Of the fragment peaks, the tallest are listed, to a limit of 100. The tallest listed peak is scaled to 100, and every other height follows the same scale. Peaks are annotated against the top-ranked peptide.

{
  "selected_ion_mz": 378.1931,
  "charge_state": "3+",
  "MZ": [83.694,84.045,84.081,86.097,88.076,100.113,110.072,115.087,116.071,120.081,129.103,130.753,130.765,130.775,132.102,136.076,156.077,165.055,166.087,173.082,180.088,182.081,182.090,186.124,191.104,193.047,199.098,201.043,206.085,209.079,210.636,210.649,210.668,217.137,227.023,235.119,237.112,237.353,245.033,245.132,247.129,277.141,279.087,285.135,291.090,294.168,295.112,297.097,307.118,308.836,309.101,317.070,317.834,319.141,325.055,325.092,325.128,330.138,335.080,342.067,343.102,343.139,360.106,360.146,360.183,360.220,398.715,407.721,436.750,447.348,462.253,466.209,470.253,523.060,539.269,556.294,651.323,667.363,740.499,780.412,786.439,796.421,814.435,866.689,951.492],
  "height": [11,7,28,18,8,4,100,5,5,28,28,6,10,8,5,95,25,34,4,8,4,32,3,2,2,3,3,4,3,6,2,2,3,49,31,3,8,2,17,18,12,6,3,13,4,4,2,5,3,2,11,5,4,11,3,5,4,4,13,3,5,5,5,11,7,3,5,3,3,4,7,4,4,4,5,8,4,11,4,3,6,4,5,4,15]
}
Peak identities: 84.08 is Imm-K-NH3; 110.07 is Imm-H; 120.08 is Imm-F; 136.08 is Imm-Y; 182.08 is y1; 191.10 is b3^2; 277.14 is b2-NH3; 294.17 is b2; 319.14 is y2; 398.72 is b7-H2O^2; 407.72 is b7^2; 466.21 is y3; 470.25 is int(GKFH); 539.27 is b5; 651.32 is y5; 667.36 is b6; 786.44 is a7; 796.42 is b7-H2O; 814.44 is b7; 951.49 is b8
Candidates: {"HRSTGKFHY": "99%"}
PTMs: none; Formula: C51H73N17O13; Monoisotopic mass: 1131.5574 Da; Intensity explained: 42%; Cleavages seen: 7 of 8; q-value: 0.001; Protein match: Autophagy-related protein 101 (ATG101, Q9BSB4); Position in protein: 31-39; Protein's organism: Homo sapiens

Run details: The sample was sourced from Homo sapiens. Recorded for this sample: material: leukemic blasts; clinical group: acute myeloid leukemia; extract: MHC class I peptides. No enzymatic digestion preceded the measurement of these peptides. Instrument for these spectra: Q Exactive HF.